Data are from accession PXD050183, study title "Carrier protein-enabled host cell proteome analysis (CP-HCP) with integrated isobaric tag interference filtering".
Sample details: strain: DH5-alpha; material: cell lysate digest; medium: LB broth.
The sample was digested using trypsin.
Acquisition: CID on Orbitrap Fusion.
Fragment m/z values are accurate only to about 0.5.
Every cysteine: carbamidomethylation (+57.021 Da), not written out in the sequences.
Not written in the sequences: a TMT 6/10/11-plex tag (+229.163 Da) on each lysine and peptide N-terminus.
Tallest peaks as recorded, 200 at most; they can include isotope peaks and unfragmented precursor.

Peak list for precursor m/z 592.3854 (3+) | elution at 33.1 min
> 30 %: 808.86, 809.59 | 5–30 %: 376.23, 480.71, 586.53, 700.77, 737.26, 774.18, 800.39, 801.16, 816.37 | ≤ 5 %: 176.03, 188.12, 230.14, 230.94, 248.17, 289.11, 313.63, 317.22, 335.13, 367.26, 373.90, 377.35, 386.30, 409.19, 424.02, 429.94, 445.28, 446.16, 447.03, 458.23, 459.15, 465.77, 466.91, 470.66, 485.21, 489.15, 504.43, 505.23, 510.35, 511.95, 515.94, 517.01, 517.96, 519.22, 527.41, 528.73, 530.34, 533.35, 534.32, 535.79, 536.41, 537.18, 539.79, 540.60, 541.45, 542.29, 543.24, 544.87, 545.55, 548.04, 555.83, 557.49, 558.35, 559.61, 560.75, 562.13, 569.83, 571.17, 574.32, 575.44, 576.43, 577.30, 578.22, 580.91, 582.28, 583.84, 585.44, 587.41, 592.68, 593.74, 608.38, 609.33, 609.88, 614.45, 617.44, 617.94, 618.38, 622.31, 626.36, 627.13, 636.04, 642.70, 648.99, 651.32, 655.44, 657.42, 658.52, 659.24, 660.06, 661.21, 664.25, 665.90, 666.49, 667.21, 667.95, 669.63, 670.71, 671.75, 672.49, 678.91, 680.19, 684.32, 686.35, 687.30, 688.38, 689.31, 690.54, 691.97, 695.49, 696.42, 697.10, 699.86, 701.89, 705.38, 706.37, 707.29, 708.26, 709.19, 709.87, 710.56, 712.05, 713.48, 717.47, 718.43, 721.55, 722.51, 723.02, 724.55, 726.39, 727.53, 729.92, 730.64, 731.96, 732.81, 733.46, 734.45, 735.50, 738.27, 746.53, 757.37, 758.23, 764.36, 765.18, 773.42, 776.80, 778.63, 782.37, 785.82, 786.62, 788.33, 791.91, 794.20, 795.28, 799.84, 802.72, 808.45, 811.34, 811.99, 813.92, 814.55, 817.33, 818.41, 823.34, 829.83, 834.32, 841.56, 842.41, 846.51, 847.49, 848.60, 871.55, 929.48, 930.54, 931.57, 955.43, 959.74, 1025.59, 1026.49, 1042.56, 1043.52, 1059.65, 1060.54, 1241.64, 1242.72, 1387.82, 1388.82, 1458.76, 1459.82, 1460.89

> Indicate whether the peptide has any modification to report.
No modification to report.

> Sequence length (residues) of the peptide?
9 residues.

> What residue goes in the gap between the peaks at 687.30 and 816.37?
The two peaks differ by 129.07; this matches glutamate (E), residue mass 129.04.

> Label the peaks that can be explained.
y(1) 376.23, y(1) isotope 377.35, y(3)^2+ 424.02, y(4)^2+ 480.71, y(5)^2+ 544.87, p-H2O^3+ 586.53, y(7)^2+ 665.90, b(4) 687.30, b(4) isotope 688.38, y(8)^2+ 729.92, y(2) 733.46, b(5) 816.37, b(5) isotope 817.33, b(6) 929.48

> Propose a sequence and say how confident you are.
{"SQLEEIIKK": 0.99}

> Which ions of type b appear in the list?
b4, b5 and b6.

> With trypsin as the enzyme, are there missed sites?
No cut occurred after K8, so the count is 1.